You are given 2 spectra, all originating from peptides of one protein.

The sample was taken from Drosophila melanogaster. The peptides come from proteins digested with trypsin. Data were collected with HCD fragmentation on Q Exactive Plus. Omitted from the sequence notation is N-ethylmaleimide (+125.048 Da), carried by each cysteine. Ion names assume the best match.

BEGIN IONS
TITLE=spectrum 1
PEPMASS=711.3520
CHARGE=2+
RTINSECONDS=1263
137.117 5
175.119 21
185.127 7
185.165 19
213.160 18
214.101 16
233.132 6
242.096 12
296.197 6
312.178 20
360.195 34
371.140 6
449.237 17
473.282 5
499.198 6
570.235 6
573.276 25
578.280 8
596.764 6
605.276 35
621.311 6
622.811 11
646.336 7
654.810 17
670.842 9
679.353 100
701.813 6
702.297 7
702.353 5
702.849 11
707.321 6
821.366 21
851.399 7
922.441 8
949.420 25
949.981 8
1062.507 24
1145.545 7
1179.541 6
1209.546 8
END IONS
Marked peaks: 175.119 y1 | 185.165 a2 | 213.160 b2 | 296.197 b3-CH4SO | 312.178 y2 | 360.195 b3 | 449.237 y3 | 473.282 b4 | 573.276 y9-CH4SO^2 | 578.280 y4 | 596.764 y9-NH3^2 | 605.276 y9^2 | 622.811 y10-CH4SO^2 | 654.810 y10^2 | 679.353 p-CH4SO^2 | 702.353 p-H2O^2 | 707.321 y5 | 821.366 y6 | 949.420 y7 | 1062.507 y8 | 1145.545 y9-CH4SO | 1209.546 y9
Putative IDs:
1. IVM[Oxidation]IQNEEHHR 0.99

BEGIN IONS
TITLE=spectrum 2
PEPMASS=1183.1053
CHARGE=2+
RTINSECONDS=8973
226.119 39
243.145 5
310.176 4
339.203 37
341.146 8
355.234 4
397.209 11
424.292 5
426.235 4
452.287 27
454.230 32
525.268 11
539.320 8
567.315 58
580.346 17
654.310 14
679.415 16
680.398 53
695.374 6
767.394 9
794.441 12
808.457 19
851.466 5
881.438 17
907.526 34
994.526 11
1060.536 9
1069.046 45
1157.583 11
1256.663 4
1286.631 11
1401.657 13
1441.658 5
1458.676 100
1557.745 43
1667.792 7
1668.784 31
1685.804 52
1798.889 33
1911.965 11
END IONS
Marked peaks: 226.119 internal-PQ | 310.176 y2 | 339.203 internal-PQL | 341.146 internal-DPQ | 355.234 internal-QLI | 397.209 y3 | 426.235 a4 | 452.287 internal-PQLI | 454.230 b4 | 525.268 y4 | 539.320 a5 | 567.315 b5 | 580.346 internal-PQLIQ | 654.310 y5 | 679.415 internal-PQLIQV | 680.398 b6 | 767.394 y6 | 808.457 b7 | 881.438 y7 | 907.526 b8 | 994.526 y8 | 1060.536 y18-NH3^2 | 1069.046 y18^2 | 1157.583 y9 | 1286.631 y10 | 1401.657 y11 | 1441.658 y12-NH3 | 1458.676 y12 | 1557.745 y13 | 1667.792 y14-H2O | 1668.784 y14-NH3 | 1685.804 y14 | 1798.889 y15 | 1911.965 y16
Putative IDs:
1. IDPQLIQVGDEYLNLEQSYK 0.99

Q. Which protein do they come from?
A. Uncharacterized protein, isoform C (Dmel\CG11883, A8DY95).

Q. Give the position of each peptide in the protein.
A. IDPQLIQVGDEYLNLEQSYK (614-633), IVMIQNEEHHR (761-771).

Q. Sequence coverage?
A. 31 of 792 residues covered (4%).